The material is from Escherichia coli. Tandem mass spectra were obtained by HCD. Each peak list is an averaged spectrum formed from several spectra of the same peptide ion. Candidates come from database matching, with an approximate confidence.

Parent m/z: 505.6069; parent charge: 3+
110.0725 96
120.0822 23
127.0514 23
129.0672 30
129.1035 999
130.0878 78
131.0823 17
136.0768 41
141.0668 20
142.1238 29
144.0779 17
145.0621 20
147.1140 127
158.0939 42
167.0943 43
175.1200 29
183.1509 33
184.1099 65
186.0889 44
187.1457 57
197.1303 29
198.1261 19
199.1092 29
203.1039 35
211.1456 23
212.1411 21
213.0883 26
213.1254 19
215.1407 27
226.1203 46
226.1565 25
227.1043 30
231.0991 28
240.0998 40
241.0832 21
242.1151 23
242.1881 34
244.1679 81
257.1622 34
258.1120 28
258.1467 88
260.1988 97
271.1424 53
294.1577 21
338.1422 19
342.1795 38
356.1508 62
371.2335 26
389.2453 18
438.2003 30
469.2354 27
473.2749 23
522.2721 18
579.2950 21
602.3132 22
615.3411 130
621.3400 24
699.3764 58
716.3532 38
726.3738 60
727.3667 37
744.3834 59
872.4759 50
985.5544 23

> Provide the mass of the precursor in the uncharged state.
1513.799 Da = 3 × (m/z − 1.00728).

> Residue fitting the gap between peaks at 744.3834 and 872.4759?
A gap of 128.0925 fits lysine (K), residue mass 128.0950.

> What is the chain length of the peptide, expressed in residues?
A total of 13 residues.

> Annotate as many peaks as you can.
y1 at 147.1140, y2 at 260.1988, y3 at 389.2453, y5 at 615.3411, y6 at 744.3834, y7 at 872.4759, b2 at 271.1424, b3 at 342.1795, y1-NH3 at 130.0878, y2-H2O at 242.1881, y3-H2O at 371.2335, y6-H2O at 726.3738, a1 at 129.1035, NA-CO internal at 158.0939, NA internal at 186.0889, TL-CO internal at 187.1457, TL-H2O internal at 197.1303, EP-CO internal at 199.1092, TL internal at 215.1407, EP internal at 227.1043, KE internal at 258.1467, EPE-H2O internal at 338.1422, EPE internal at 356.1508, PEEI internal at 469.2354, y6-H2O iso1 at 727.3667

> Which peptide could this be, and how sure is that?
(cam)-VNASTLKEPEEIK
Probability correct: 0.99

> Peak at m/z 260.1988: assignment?
Peak at m/z 260.1988, assigned y2: the last 2 residues (IK), charge 1+.

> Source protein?
Glycine--tRNA ligase beta subunit (glyS, P00961), residues 601 to 613.